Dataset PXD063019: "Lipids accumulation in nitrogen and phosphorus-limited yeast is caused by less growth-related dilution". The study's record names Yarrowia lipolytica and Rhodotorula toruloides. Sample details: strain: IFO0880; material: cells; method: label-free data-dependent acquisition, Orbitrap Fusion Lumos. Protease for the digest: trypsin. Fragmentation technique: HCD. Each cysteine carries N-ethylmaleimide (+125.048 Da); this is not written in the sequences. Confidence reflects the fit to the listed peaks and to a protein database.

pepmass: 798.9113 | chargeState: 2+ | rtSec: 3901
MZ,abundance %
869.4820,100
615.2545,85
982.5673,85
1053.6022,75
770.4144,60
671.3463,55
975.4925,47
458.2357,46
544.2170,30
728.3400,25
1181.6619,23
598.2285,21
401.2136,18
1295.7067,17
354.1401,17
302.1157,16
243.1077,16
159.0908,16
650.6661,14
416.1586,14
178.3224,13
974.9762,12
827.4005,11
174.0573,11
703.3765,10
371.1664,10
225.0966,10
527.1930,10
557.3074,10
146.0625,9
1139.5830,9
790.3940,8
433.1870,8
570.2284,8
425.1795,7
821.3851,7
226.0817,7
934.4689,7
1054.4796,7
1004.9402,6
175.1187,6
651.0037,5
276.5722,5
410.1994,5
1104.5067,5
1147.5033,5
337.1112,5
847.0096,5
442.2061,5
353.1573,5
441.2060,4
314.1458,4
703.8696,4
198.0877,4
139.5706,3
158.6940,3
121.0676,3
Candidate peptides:
1) [+42.0106]-MQNQAIVVNVGPER (confident, 99%)
PTMs: acetylation on the N-terminus; Precursor error: -0.6 ppm; Intensity explained: 77%; Bonds covered: 12 of 13; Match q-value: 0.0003; Order not fixed by the main ion series: P12-E13
Annotated peaks:
y1: 175.1187
y3: 401.2136
y4: 458.2357
y5: 557.3074
y6: 671.3463
y7: 770.4144
y8: 869.4820
y9: 982.5673
y10: 1053.6022
y11: 1181.6619
y12: 1295.7067
b1: 174.0573
b2: 302.1157
b3: 416.1586
b4: 544.2170
b5: 615.2545
b6: 728.3400
b7: 827.4005
b10: 1139.5830
y4-NH3: 441.2060
y13-H2O++: 703.3765
y13-NH3++: 703.8696
b4-NH3: 527.1930
b5-NH3: 598.2285
a1: 146.0625
precursor-NH3++: 790.3940
QN internal: 243.1077
NQA internal: 314.1458
QNQ internal: 371.1664
QNQA internal: 442.2061